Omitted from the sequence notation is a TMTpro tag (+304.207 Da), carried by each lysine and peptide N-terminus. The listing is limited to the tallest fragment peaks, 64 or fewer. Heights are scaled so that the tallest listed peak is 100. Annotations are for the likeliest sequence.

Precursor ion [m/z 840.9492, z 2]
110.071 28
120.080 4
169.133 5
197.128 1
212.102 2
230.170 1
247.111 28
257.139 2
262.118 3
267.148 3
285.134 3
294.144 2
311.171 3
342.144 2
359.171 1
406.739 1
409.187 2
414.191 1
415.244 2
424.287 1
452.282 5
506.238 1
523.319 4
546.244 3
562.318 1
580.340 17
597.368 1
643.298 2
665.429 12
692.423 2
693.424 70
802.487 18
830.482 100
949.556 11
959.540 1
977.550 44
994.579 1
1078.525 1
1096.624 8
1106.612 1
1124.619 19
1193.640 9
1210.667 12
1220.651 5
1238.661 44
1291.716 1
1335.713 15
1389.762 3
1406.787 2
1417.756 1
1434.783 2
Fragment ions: 110.071 (imm(H)), 120.080 (imm(F)), 169.133 (internal-PV-CO), 197.128 (internal-PV), 212.102 (internal-NP), 247.111 (y2), 257.139 (internal-HF-CO), 262.118 (internal-FN), 285.134 (internal-HF), 311.171 (internal-NPV), 359.171 (internal-FNP), 409.187 (internal-FFN), 424.287 (a1), 452.282 (b1), 506.238 (internal-FFNP), 523.319 (b2), 546.244 (internal-HFFN), 580.340 (b3), 665.429 (a4), 693.424 (b4), 802.487 (a5), 830.482 (b5), 949.556 (a6), 959.540 (b6-H2O), 977.550 (b6), 1096.624 (a7), 1106.612 (b7-H2O), 1124.619 (b7), 1210.667 (a8), 1220.651 (b8-H2O), 1238.661 (b8), 1335.713 (b9), 1406.787 (a10), 1417.756 (b10-NH3), 1434.783 (b10)
Interpretation: FAGLHFFNPVPM
Est. probability: 0.99
Formula: C76[13C]7H118N16[15N]2O17S
Error: +1.2 ppm
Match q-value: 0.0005
Cleavage: one end was not made by the enzyme
Order taken from the database: P11-M12

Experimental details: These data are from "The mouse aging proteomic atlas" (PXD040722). Derived from Mus musculus. Experimental condition: strain: C57BL/6J; genotype: wild type; mixed in run: ages 6, 15, 24 and 30 months. The protease here was trypsin. Analysis was carried out on Orbitrap Fusion Lumos.